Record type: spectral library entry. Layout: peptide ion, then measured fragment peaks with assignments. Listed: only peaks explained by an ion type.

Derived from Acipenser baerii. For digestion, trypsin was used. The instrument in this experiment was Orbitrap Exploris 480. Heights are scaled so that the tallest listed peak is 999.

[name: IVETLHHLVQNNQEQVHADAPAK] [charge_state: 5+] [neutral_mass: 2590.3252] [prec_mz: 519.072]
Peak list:
- 101.070 -- 530 "imm Q"
- 102.054 -- 180 "imm E"
- 110.071 -- 997 "imm H"
- 130.085 -- 340 "y1-NH3"
- 141.103 -- 78 "internal AP-CO"
- 147.111 -- 435 "y1"
- 169.097 -- 99 "internal AP"
- 185.164 -- 999 "a2"
- 201.123 -- 185 "y2-NH3"
- 218.149 -- 147 "y2"
- 229.117 -- 171 "internal VE"
- 237.135 -- 73 "internal VH"
- 243.109 -- 59 "internal QN"
- 251.149 -- 109 "internal LH"
- 258.108 -- 111 "internal QE"
- 275.125 -- 132 "internal HH"
- 315.202 -- 511 "y3"
- 324.129 -- 141 "internal HAD"
- 386.239 -- 396 "y4"
- 395.168 -- 240 "internal HADA"
- 404.720 -- 74 "y8 2+"
- 423.197 -- 49 "internal VHAD"
- 481.240 -- 102 "internal ETLH"
- 487.278 -- 48 "internal HHLV"
- 489.258 -- 75 "internal TLHH"
- 494.237 -- 97 "internal EQVH"
- 501.266 -- 140 "y5"
- 572.302 -- 488 "y6"
- 588.784 -- 112 "y11-NH3 2+"
- 709.363 -- 775 "y7"
- 808.439 -- 153 "y8"
- 812.438 -- 141 "b7-H2O"
- 830.452 -- 605 "b7"
- 919.470 -- 188 "y9-NH3"
- 943.538 -- 143 "b8"
- 1042.606 -- 168 "b9"
- 1047.523 -- 168 "y10-H2O"
//
P(correct): 99%

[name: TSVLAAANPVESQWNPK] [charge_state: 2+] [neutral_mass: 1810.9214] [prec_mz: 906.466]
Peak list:
- 101.071 -- 72 "imm Q"
- 130.084 -- 43 "y1-NH3"
- 147.110 -- 136 "y1"
- 187.108 -- 37 "internal SV"
- 189.088 -- 72 "b2"
- 270.148 -- 388 "b3-H2O"
- 288.156 -- 204 "b3"
- 326.173 -- 40 "internal PVE"
- 341.185 -- 68 "y3-NH3"
- 358.208 -- 102 "y3"
- 401.243 -- 73 "b4"
- 454.269 -- 89 "b5-H2O"
- 472.282 -- 58 "b5"
- 525.304 -- 112 "b6-H2O"
- 544.288 -- 114 "y4"
- 596.344 -- 68 "b7-H2O"
- 759.381 -- 220 "y6"
- 888.431 -- 239 "y7"
- 987.498 -- 78 "y8"
- 1084.543 -- 999 "y9"
- 1198.588 -- 443 "y10"
- 1269.623 -- 366 "y11"
- 1340.665 -- 362 "y12"
- 1411.694 -- 303 "y13"
//
P(correct): 99%

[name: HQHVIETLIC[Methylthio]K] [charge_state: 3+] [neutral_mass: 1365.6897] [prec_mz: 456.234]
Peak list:
- 110.071 -- 492 "imm H"
- 129.101 -- 460 "y1-H2O"
- 147.113 -- 351 "y1"
- 203.103 -- 97 "internal ET-CO"
- 213.088 -- 105 "internal ET-H2O"
- 215.139 -- 162 "internal TL"
- 231.098 -- 56 "internal ET"
- 237.135 -- 44 "internal HV"
- 243.132 -- 221 "internal IE"
- 249.098 -- 88 "b2-NH3"
- 266.126 -- 284 "b2"
- 278.099 -- 76 "y2-H2O"
- 296.109 -- 600 "y2"
- 326.170 -- 274 "internal IET-H2O"
- 344.182 -- 253 "internal IET"
- 365.193 -- 56 "internal QHV"
- 375.190 -- 331 "a3"
- 385.173 -- 999 "b3-H2O"
- 403.183 -- 748 "b3"
- 409.195 -- 293 "y3"
- 474.259 -- 134 "a4"
- 502.254 -- 819 "b4"
- 522.276 -- 125 "y4"
- 615.335 -- 153 "b5"
- 623.325 -- 219 "y5"
- 744.381 -- 272 "b6"
- 752.370 -- 378 "y6"
- 827.414 -- 822 "b7-H2O"
- 845.425 -- 422 "b7"
- 865.454 -- 165 "y7"
- 940.506 -- 130 "b8-H2O"
//
P(correct): 90%

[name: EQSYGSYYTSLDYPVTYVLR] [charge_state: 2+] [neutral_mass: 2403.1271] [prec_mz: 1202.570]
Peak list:
- 102.055 -- 40 "a1"
- 136.075 -- 198 "imm Y"
- 175.119 -- 132 "y1"
- 240.097 -- 177 "b2-H2O"
- 251.103 -- 61 "internal SY"
- 258.108 -- 146 "b2"
- 288.202 -- 80 "y2"
- 327.130 -- 290 "b3-H2O"
- 345.142 -- 102 "b3"
- 387.271 -- 92 "y3"
- 395.155 -- 37 "internal SYGS"
- 490.193 -- 126 "b4-H2O"
- 550.334 -- 116 "y4"
- 565.226 -- 31 "b5"
- 634.252 -- 113 "b6-H2O"
- 797.307 -- 89 "b7-H2O"
- 815.314 -- 47 "b7"
- 847.503 -- 924 "y7"
- 960.374 -- 49 "b8-H2O"
- 978.388 -- 31 "b8"
- 1010.567 -- 999 "y8"
- 1125.593 -- 665 "y9"
- 1238.677 -- 382 "y10"
- 1325.709 -- 777 "y11"
- 1408.752 -- 50 "y12-H2O"
- 1426.758 -- 958 "y12"
- 1589.821 -- 769 "y13"
- 1752.880 -- 268 "y14"
- 1896.934 -- 200 "y16"
//
P(correct): 99%

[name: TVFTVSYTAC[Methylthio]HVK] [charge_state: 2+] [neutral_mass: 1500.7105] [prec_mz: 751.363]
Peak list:
- 110.071 -- 92 "imm H"
- 120.081 -- 412 "imm F"
- 136.075 -- 66 "imm Y"
- 173.128 -- 999 "a2"
- 183.113 -- 23 "b2-H2O"
- 201.123 -- 599 "b2"
- 221.128 -- 115 "internal FT-CO"
- 231.111 -- 163 "internal FT-H2O"
- 237.132 -- 46 "internal HV"
- 246.178 -- 41 "y2"
- 249.123 -- 154 "internal FT"
- 330.181 -- 116 "b3-H2O"
- 348.192 -- 101 "b3"
- 358.099 -- 24 "internal AC[Methylthio]H"
- 431.225 -- 191 "b4-H2O"
- 449.241 -- 82 "b4"
- 532.238 -- 119 "y4"
- 603.271 -- 129 "y5"
- 704.315 -- 270 "y6"
- 867.381 -- 262 "y7"
- 936.401 -- 39 "y8-H2O"
- 954.418 -- 941 "y8"
- 1053.486 -- 409 "y9"
- 1154.528 -- 430 "y10"
- 1283.593 -- 43 "y11-H2O"
- 1301.605 -- 458 "y11"
//
P(correct): 99%